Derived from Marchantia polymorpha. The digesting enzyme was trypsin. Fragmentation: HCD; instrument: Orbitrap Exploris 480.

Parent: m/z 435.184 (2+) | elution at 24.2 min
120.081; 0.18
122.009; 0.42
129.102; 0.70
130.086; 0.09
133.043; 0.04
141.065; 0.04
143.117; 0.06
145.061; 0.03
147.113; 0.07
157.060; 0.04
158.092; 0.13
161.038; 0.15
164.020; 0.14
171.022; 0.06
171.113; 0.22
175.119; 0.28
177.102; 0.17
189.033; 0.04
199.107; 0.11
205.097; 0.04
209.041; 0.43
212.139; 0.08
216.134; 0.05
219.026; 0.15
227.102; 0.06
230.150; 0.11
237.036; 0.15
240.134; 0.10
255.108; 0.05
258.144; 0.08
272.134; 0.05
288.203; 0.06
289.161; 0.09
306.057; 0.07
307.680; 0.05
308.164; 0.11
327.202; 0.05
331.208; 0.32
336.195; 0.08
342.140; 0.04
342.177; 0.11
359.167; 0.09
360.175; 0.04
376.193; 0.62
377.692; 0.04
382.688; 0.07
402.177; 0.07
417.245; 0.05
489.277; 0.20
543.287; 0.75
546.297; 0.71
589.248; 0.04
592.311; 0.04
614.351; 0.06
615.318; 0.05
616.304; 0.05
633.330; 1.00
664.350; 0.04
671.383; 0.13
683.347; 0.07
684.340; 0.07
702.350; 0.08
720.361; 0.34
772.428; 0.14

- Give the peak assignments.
  y1+ (175.12), y2+ (289.16), y3+ (376.19), y4+ (489.28), y5+ (546.30), y6+ (633.33), y7+ (720.36), b2+ (237.04), y1-NH3+ (158.09), y2-NH3+ (272.13), y3-NH3+ (359.17), y6-H2O+ (615.32), y6-NH3+ (616.30), y6-H2O++ (308.16), y7-H2O+ (702.35), b2-H2O+ (219.03), b3-H2O+ (306.06), a1+ (122.01), a2+ (209.04), int. GL-CO (143.12), int. SG (145.06), int. GL (171.11), int. SGL-H2O (240.13), int. SGL (258.14)

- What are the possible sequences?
  C(+45.99)SSGLSNR (confident, 99%)